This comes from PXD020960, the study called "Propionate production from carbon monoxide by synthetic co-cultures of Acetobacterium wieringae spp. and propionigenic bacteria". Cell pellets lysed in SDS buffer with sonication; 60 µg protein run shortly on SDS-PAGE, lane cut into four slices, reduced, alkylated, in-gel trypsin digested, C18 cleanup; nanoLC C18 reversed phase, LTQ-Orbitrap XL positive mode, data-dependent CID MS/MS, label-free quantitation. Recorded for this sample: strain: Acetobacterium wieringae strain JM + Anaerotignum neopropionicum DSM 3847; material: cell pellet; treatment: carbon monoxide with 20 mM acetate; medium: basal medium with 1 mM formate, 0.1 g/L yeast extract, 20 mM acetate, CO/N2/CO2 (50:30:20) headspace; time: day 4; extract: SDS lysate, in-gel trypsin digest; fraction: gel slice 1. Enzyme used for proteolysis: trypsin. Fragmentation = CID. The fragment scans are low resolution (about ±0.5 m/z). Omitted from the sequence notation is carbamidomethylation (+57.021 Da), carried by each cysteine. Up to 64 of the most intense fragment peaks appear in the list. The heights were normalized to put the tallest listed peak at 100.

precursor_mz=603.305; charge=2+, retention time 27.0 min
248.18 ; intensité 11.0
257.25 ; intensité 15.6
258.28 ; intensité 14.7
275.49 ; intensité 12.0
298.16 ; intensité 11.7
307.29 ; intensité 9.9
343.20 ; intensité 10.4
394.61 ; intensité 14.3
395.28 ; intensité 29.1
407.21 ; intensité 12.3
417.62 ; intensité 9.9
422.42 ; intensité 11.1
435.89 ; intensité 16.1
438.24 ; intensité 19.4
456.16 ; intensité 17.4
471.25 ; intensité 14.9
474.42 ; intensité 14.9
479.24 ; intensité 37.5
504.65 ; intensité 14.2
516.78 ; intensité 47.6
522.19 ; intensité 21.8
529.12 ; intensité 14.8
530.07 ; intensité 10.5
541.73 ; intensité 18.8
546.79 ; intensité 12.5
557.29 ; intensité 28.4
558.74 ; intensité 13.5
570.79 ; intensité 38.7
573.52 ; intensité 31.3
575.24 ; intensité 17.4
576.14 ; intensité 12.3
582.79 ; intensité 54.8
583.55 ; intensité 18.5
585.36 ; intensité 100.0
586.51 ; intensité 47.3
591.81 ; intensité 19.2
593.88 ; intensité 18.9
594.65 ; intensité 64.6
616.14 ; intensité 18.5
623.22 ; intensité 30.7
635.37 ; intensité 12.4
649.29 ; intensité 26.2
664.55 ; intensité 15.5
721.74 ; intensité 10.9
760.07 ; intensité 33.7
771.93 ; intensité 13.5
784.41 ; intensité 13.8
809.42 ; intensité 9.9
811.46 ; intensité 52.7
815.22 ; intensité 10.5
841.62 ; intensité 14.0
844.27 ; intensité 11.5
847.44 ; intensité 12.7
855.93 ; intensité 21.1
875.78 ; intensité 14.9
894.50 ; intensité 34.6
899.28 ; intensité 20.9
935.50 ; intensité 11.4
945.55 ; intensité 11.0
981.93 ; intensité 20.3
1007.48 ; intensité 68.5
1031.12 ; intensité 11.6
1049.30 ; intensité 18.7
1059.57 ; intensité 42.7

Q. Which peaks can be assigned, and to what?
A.
307.29 y2
479.24 y4
649.29 y6
894.50 y8
1007.48 y9
557.29 b5
784.41 b8
899.28 b9
1059.57 b10
575.24 y5-17
594.65 parent-18^2+

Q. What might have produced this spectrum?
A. {"VVINMGLGDCK": "99%"}

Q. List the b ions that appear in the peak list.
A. b5, b8, b9 and b10.

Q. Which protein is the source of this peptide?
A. Large ribosomal subunit protein uL5 (rplE, A0A1F2PKA6, Acetobacterium wieringae), residues 34 to 44.

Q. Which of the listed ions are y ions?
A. y2, y4, y6, y8 and y9.

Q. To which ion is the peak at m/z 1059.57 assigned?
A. Identity of m/z 1059.57: b10 - the first 10 residues (VVINMGLGDC), charge 1+.